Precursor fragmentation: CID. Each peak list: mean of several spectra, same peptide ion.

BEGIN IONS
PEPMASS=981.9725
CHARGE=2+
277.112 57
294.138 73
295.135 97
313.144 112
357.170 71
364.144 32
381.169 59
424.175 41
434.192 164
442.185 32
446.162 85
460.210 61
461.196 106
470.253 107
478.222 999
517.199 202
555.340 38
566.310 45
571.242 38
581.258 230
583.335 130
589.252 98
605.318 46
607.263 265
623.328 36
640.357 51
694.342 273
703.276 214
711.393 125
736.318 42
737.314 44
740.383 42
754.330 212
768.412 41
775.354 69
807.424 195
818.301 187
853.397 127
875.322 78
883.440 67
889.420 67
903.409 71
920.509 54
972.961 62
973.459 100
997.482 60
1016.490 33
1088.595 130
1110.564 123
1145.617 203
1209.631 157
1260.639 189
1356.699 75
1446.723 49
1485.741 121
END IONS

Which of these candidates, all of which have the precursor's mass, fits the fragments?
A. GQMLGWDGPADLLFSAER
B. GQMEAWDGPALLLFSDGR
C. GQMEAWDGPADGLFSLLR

B, i.e. GQMEAWDGPALLLFSDGR. Matched fragment ions of the b and y series: 1 for A, 15 for B and 11 for C.

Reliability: 0.99
Peaks accounted for: 694.342 y6, 581.258 y5, 703.276 b6, 1145.617 y11, 517.199 b5, 807.424 y7, 1260.639 y12, 818.301 b7, 434.192 y4, 1088.595 y10, 973.459 precursor-H2O++ M+1, 446.162 b4, 875.322 b8, 889.420 y16++, 972.961 precursor-H2O++, 920.509 y8, 1446.723 y13